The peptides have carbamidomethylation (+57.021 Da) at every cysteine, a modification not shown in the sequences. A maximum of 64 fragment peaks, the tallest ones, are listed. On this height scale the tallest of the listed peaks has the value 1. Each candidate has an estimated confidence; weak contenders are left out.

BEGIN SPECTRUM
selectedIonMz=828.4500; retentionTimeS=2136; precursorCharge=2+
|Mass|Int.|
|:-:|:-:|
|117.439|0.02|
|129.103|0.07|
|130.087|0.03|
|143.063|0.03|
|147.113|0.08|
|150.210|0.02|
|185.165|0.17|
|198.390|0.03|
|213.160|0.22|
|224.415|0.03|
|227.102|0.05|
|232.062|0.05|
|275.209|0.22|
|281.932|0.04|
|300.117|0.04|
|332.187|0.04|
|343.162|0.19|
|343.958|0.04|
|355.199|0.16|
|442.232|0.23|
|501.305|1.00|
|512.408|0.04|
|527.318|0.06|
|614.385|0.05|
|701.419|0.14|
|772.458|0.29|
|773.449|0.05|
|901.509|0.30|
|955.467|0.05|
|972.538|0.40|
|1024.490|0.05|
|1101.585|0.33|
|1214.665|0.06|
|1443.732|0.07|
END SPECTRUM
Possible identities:
1. VLNDLEAEASLPEKK, probability 0.99
Calculated monoisotopic mass: 1654.8778 Da; Intensity explained: 90%; Cleavages seen: 11 of 14; Source protein: Nucleolar protein 16 (NOP16, Q9Y3C1); Location: 93-107; Organism: Homo sapiens; Measured neutral mass: 1654.885 Da; Order taken from the database: V1-L2, N3-D4, P12-E13
Fragment ions: [(129.103, "y1-H2O"), (130.087, "y1-NH3"), (147.113, "y1"), (185.165, "a2"), (213.160, "b2"), (227.102, "PE internal"), (275.209, "y2"), (343.162, "LND internal"), (355.199, "PEK internal"), (442.232, "b4"), (501.305, "y4"), (614.385, "y5"), (701.419, "y6"), (772.458, "y7"), (901.509, "y8"), (955.467, "b9"), (972.538, "y9"), (1024.490, "b10-H2O"), (1101.585, "y10"), (1214.665, "y11"), (1443.732, "y13")]

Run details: Taxon: Homo sapiens. Fragmentation type: HCD.